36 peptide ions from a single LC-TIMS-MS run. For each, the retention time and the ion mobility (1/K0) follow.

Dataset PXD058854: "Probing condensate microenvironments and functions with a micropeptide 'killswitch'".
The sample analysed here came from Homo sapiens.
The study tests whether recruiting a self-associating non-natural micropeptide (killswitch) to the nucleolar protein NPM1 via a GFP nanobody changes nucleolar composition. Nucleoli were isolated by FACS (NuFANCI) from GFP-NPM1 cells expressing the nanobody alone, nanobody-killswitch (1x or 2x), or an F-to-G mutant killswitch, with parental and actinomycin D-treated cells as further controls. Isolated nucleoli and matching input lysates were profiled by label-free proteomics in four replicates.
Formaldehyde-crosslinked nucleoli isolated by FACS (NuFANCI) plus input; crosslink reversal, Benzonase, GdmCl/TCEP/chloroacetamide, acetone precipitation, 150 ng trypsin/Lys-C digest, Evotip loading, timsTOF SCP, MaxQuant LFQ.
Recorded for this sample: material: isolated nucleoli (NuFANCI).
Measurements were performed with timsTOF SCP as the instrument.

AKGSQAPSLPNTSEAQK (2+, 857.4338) RT 16.9 min; 1/K0 = 1.077
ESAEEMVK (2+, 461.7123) RT 15.1 min; 1/K0 = 0.778
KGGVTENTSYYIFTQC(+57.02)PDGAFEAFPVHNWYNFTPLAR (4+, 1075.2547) RT 59.0 min; 1/K0 = 1.036
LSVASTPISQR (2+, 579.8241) RT 25.0 min; 1/K0 = 0.896
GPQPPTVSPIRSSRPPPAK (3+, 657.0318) RT 19.9 min; 1/K0 = 0.825
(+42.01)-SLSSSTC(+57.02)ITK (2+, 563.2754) RT 27.9 min; 1/K0 = 0.872
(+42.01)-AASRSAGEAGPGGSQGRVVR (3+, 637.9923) RT 14.1 min; 1/K0 = 0.846
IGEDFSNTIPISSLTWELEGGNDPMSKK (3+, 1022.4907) RT 55.8 min; 1/K0 = 1.051
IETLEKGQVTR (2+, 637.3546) RT 27.5 min; 1/K0 = 0.954
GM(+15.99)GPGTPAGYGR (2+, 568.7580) RT 14.2 min; 1/K0 = 0.856
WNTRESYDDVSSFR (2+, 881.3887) RT 29.1 min; 1/K0 = 1.078
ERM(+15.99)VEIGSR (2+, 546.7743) RT 16.9 min; 1/K0 = 0.849
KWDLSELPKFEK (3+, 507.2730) RT 39.1 min; 1/K0 = 0.829
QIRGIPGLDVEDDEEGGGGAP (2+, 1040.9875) RT 40.2 min; 1/K0 = 1.148
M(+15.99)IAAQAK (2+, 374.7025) RT 14.6 min; 1/K0 = 0.701
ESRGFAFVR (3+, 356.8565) RT 25.9 min; 1/K0 = 0.707
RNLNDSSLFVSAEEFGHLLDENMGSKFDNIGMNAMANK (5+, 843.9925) RT 60.8 min; 1/K0 = 1.044
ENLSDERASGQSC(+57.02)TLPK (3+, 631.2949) RT 17.9 min; 1/K0 = 0.855
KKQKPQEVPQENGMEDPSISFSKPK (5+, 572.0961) RT 23.9 min; 1/K0 = 0.906
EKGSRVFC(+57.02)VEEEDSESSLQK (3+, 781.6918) RT 23.7 min; 1/K0 = 0.922
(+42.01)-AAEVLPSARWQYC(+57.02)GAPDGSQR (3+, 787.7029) RT 40.5 min; 1/K0 = 0.946
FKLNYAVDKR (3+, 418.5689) RT 22.4 min; 1/K0 = 0.738
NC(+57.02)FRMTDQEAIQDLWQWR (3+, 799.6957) RT 51.0 min; 1/K0 = 0.887
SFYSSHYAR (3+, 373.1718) RT 16.1 min; 1/K0 = 0.713
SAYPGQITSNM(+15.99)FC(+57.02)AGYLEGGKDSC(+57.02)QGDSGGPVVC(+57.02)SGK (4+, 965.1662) RT 37.3 min; 1/K0 = 1.128
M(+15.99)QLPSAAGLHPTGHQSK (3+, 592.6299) RT 25.1 min; 1/K0 = 0.907
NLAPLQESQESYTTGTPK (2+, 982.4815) RT 29.3 min; 1/K0 = 1.152
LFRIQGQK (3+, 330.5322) RT 19.1 min; 1/K0 = 0.673
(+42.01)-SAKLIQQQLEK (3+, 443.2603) RT 21.9 min; 1/K0 = 0.717
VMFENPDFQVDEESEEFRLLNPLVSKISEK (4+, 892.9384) RT 57.0 min; 1/K0 = 1.024
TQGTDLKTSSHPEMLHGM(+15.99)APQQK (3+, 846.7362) RT 18.3 min; 1/K0 = 1.068
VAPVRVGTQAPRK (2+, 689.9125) RT 13.5 min; 1/K0 = 0.998
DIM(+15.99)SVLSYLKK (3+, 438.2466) RT 23.4 min; 1/K0 = 0.704
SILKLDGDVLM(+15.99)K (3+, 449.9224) RT 36.4 min; 1/K0 = 0.768
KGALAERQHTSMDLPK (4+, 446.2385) RT 16.6 min; 1/K0 = 0.812
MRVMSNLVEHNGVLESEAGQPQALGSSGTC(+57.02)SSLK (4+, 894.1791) RT 36.9 min; 1/K0 = 1.074